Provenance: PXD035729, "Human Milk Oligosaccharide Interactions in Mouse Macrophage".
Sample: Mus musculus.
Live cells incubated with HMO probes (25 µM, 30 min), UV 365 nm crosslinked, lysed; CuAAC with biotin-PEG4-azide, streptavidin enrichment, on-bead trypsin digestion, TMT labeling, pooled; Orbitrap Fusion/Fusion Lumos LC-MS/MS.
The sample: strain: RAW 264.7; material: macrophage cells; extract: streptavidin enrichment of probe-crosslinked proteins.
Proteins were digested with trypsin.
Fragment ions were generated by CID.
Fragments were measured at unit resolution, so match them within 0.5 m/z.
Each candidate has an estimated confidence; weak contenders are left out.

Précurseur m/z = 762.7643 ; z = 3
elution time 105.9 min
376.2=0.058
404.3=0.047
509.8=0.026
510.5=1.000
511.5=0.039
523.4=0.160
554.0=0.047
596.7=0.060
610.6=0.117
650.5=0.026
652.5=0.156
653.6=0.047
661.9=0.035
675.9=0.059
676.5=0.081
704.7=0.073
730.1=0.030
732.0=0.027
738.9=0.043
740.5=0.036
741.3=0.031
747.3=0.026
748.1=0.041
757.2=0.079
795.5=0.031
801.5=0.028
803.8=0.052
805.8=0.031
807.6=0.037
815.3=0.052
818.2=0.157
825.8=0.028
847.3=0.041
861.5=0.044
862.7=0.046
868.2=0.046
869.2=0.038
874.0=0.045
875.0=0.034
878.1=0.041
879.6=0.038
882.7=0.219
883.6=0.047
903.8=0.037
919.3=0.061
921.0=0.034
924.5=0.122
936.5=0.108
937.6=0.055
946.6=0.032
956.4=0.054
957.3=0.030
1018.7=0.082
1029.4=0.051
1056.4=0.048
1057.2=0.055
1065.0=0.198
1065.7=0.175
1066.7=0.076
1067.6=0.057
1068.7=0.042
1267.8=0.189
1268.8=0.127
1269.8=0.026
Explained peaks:
376.2	y(1)
510.5	b(5)++
523.4	y(2)
610.6	b(7)++
652.5	y(3)
653.6	y(3) isotope
740.5	y(11)++
807.6	b(3)
818.2	b(11)++
879.6	y(5)
882.7	b(12)++
919.3	y(12)++
936.5	y(6)
937.6	y(6) isotope
1267.8	y(9)
1268.8	y(9) isotope
Call: (tmt)-GYK(tmt)PDSIMGNLEFK(tmt)
Estimated confidence: very strong, 99%
Modified residues: a TMT 6/10/11-plex tag on the N-terminus, a TMT 6/10/11-plex tag on K3 and a TMT 6/10/11-plex tag on K14
Elemental formula: C96[13C]12H171N20[15N]3O28S
Intensity explained: 51%
Cleavages seen: 9 of 13
Source protein: ATP-dependent translocase ABCB1 (Abcb1b, P06795)
Location: 381-394
Precursor neutral mass: 2285.271 Da
Stretches of unproven order: G1-Y2, P4-D5, S6-I7, N10-L11